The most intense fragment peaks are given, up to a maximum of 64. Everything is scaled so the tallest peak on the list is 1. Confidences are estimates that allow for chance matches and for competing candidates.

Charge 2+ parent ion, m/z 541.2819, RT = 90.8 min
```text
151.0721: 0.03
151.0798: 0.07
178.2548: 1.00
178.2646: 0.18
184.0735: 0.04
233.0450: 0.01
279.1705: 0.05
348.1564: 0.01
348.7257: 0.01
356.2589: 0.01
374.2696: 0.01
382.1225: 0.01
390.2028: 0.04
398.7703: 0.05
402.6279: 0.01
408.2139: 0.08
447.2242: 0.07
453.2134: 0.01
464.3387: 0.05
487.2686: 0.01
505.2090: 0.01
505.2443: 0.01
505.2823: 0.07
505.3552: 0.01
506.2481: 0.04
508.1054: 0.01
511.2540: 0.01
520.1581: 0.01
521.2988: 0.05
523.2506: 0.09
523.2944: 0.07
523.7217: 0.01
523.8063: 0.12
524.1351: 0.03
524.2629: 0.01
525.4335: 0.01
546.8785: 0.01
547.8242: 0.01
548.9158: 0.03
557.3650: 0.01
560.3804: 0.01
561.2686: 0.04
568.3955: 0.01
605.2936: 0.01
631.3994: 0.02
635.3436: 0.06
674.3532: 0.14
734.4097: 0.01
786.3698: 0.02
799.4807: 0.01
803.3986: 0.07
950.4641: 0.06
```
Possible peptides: {"AEFVNLEFL": "99%"}
Mods: none | Molecular formula: C52H76N10O15 | Precursor error: +0.1 ppm | Share of listed intensity explained: 24% | Bonds covered: 6 of 8 | From protein: Acidic leucine-rich nuclear phosphoprotein 32 family member B (ANP32B, Q92688) | Residues: 39-47 | Taxon: Homo sapiens | Residues whose order the peaks leave open: A1-F3
Fragment annotation: 279.1705 -> y_2, 408.2139 -> y_3, 521.2988 -> y_4, 635.3436 -> y_5, 734.4097 -> y_6, 348.1564 -> b_3, 447.2242 -> b_4, 561.2686 -> b_5, 674.3532 -> b_6, 803.3986 -> b_7, 950.4641 -> b_8, 390.2028 -> y_3-H2O, 786.3698 -> b_7-NH3

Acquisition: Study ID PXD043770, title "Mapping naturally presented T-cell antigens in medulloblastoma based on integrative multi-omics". Material from Homo sapiens was analysed. Conditions of this sample: material: brain tumor tissue; clinical group: medulloblastoma; extract: HLA class I immunoprecipitation (W6/32). Keep in mind that nobody digested this sample with a protease before measuring it. The instrument in this experiment was Orbitrap Fusion Lumos; ions were fragmented by CID.